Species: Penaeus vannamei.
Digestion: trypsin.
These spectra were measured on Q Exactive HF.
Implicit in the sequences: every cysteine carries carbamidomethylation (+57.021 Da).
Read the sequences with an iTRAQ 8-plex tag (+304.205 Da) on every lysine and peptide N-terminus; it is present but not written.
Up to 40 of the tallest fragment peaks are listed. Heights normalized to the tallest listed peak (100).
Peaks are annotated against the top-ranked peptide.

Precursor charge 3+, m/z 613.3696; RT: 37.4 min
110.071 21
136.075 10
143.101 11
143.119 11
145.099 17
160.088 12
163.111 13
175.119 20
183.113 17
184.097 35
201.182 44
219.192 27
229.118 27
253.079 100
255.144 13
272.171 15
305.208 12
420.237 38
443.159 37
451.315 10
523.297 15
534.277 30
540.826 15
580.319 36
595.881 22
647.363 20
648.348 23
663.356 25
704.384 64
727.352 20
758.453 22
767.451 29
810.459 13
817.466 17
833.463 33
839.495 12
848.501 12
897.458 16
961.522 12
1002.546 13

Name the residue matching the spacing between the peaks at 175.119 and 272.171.
Measured gap 97.052 versus residue mass 97.053: a match to proline (P).

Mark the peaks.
[(136.08, "immonium Y"), (175.12, "y1"), (255.14, "y2-NH3"), (272.17, "y2"), (420.24, "b1"), (540.83, "b4^2"), (595.88, "y7^2"), (648.35, "b3"), (758.45, "y6")]

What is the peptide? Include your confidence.
DLDKPLLYPR
Conf.: very strong

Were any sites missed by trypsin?
None.